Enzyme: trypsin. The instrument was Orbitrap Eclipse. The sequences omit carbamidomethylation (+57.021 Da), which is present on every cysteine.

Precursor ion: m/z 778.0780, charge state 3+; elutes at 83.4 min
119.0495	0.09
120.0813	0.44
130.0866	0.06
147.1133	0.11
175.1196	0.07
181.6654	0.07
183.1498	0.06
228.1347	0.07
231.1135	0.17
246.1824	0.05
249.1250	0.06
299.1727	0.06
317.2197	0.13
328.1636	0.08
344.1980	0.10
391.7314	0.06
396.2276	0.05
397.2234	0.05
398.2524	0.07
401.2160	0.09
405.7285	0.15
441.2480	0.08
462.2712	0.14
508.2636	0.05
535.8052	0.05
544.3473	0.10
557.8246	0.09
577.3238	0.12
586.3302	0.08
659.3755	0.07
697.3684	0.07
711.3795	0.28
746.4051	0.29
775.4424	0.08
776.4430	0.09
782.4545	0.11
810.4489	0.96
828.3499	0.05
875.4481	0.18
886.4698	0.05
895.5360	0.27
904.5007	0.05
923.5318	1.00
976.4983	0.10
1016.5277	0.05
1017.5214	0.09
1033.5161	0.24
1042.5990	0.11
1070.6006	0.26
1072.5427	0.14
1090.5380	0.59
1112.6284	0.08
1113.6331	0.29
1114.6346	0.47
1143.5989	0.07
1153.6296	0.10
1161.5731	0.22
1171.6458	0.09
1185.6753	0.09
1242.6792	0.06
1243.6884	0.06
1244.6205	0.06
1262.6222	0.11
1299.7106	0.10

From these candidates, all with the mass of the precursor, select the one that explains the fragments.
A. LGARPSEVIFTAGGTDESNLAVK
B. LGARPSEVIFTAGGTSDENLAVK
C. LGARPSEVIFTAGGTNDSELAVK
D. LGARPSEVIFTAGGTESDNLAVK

Choose D, LGARPSEVIFTAGGTESDNLAVK.

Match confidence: 99%
Fragment annotation:
| m/z | ion |
|---|---|
| 923.5318 | b9 |
| 810.4489 | b8 |
| 1090.5380 | y11 |
| 120.0813 | F immonium |
| 746.4051 | y7 |
| 711.3795 | b7 |
| 895.5360 | a9 |
| 1070.6006 | b10 |
| 1033.5161 | y10 |
| 1161.5731 | y12 |
| 875.4481 | y8 |
| 231.1135 | internal FT-H2O |
| 405.7285 | b8^2 |
| 462.2712 | b9^2 |
| 317.2197 | y3 |
| 577.3238 | b11-H2O^2 |
| 147.1133 | y1 |
| 1262.6222 | y13 |
| 782.4545 | a8 |
| 544.3473 | y5 |
| 976.4983 | y9 |
| 1299.7106 | b13 |
| 1153.6296 | b11-H2O |
| 1171.6458 | b11 |
| 586.3302 | b11^2 |
| 659.3755 | y6 |
| 228.1347 | internal NL |
| 398.2524 | b4 |
| 1244.6205 | y13-H2O |
| 1243.6884 | b12 M+1 |
| 299.1727 | internal NLA |
| 130.0866 | y1-NH3 |
| 249.1250 | internal FT |
| 1242.6792 | b12 |
| 508.2636 | y10-H2O^2 |
| 246.1824 | y2 |
| 535.8052 | b10^2 |